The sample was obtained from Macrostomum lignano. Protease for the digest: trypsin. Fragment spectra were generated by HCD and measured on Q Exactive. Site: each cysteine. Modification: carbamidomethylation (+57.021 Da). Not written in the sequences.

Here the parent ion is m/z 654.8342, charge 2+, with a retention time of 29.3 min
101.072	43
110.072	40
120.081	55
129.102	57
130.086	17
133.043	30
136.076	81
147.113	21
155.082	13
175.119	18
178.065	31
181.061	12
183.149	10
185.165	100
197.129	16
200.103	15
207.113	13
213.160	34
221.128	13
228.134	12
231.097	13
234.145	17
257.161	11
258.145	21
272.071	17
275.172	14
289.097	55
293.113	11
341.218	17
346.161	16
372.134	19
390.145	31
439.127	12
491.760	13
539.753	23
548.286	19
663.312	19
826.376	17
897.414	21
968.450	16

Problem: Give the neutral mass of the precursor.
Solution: With 1.00728 as the proton mass, (m/z − 1.00728) × 2 = 1307.654 Da.

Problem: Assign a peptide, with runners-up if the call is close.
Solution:
  LVQAAYDCLQK (99%)

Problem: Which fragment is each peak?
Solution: a2 at 185.165, imm(Y) at 136.076, y1-H2O at 129.102, imm(Q) at 101.072, b2 at 213.160, imm(C(cam)) at 133.043, y9-H2O(2+) at 539.753, y7 at 897.414, y1 at 147.113, y2-NH3 at 258.145, y4 at 548.286, y5 at 663.312, y1-NH3 at 130.086, y6 at 826.376, b3 at 341.218, y8 at 968.450, internal-QA at 200.103, y2 at 275.172, internal-YDC at 439.127, internal-VQ at 228.134, y2-H2O at 257.161

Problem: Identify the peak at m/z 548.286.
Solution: Ion y4 is the peak at m/z 548.286: the last 4 residues (CLQK), charge 1+.